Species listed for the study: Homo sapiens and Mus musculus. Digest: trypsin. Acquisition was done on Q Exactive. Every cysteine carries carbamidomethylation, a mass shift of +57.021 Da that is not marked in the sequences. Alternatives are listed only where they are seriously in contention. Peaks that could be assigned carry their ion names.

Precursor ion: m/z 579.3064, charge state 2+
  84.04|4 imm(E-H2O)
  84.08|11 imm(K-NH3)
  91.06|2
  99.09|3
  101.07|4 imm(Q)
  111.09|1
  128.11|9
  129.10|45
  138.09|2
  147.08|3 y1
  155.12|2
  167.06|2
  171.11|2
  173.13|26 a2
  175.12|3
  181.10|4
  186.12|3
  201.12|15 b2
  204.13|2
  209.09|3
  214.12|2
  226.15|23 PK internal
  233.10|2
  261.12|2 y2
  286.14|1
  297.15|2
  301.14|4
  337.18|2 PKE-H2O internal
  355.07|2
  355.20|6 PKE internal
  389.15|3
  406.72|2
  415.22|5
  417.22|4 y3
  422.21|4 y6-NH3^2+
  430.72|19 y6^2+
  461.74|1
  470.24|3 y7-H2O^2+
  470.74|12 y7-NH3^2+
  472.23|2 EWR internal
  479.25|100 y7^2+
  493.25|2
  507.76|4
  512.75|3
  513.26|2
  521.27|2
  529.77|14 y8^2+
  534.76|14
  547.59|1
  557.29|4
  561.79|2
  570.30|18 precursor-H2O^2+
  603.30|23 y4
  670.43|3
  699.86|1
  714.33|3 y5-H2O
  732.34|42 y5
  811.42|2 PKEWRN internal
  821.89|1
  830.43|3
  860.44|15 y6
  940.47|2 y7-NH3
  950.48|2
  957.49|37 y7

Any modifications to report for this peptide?
No.

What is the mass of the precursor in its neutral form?
In daltons, 1156.598, from (m/z − 1.00728) × 2.

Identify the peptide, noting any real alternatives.
VTPKEWRNQ (99%)

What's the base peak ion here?
That peak, m/z 479.25, is y7^2+: the last 7 residues (PKEWRNQ), charge 2+.

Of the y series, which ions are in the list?
y1, y2, y3, y4, y5, y6, y7 and y8.

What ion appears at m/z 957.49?
It is y7 at m/z 957.49: the last 7 residues (PKEWRNQ), charge 1+.

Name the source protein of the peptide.
Cytochrome c oxidase subunit 7B, mitochondrial (COX7B, P24311, Homo sapiens), residues 72 to 80.